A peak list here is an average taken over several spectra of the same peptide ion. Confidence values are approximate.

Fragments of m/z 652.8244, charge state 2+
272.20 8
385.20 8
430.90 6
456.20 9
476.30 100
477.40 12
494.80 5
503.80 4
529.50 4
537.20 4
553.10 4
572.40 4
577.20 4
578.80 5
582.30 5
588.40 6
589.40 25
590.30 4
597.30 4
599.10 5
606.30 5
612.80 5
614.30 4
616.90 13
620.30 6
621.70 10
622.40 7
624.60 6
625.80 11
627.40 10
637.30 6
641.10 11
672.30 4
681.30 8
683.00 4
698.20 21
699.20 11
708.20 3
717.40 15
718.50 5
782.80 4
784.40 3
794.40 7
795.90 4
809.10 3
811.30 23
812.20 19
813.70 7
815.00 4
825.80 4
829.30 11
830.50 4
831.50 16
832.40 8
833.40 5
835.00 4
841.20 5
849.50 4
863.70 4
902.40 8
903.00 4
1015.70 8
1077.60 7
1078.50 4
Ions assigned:
ion	m/z
b2-H2O+	272.20
b3-H2O+	385.20
b4-H2O+	456.20
y4+	476.30
y4+ isotope	477.40
y5-NH3+	572.40
y5+	589.40
y5+ isotope	590.30
b6-H2O+	627.40
y7+	717.40
y7+ isotope	718.50
b8+	829.30
y8+	831.50
y8+ isotope	832.40
y10+	1015.70
Sequence: EC[Carbamidomethyl]LANGALPGFR - 99%
Modified residues: carbamidomethylation on C2
Molecular formula: C56H89N17O17S
Calculated mass: 1303.6343 Da
Matched intensity: 43%
From protein: THO complex subunit 2 (tho2, Q09779)
Location: 1169-1180
Stretches of unproven order: E1-C2, L3-A4, G6-A7, P9-R12

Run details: This sample is of Schizosaccharomyces pombe origin. Fragmentation was carried out by CID. Fragment tolerance: 0.5 m/z.